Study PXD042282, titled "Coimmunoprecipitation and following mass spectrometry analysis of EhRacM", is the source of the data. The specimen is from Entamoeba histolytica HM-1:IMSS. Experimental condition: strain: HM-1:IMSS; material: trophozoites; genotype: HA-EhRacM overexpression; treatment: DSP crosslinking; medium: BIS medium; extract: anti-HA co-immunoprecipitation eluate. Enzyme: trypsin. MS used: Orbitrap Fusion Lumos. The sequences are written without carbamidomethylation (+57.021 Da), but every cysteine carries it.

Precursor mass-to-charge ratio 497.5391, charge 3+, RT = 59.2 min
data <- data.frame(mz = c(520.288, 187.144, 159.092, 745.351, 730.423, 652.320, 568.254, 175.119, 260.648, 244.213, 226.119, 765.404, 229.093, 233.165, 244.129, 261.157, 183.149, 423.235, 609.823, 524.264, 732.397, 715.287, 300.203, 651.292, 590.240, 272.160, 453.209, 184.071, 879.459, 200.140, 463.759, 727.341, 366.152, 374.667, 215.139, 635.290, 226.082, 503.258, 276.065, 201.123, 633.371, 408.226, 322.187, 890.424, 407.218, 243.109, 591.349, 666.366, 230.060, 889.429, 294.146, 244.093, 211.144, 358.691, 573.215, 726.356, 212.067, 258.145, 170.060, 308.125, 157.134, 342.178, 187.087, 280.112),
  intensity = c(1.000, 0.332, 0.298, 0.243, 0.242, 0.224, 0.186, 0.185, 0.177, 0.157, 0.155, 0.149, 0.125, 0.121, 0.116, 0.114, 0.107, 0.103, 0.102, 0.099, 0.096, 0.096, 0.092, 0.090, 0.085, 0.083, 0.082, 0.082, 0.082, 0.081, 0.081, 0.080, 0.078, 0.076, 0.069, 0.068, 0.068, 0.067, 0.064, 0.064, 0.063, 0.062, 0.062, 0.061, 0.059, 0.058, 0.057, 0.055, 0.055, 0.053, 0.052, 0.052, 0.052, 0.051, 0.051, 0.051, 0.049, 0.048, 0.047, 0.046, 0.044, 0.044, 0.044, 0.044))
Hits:
- CDKWWM(+15.99)CFNK | 99%
Chemical formula: C66H91N17O17S3
Monoisotopic mass: 1489.5941 Da
Precursor error: +0.9 ppm
Intensity explained: 16%
Bond coverage: 6 of 9
Residues whose order the peaks leave open: C1-D2, K3-W4, N9-K10
Marked peaks:
* 159.092 = immonium W
* 244.129 = y(2)-17
* 261.157 = y(2)
* 276.065 = b(2)
* 408.226 = y(3)
* 568.254 = y(4)
* 573.215 = b(4)-17
* 590.240 = b(4)
* 651.292 = y(5)-64
* 715.287 = y(5)
Probably co-isolated: QNIDKYPLPFTR (3+, m/z 497.94): y(1) 175.119, b(2) 243.109, y(3) 423.235, y(4) 520.288, y(5) 633.371, y(6) 730.423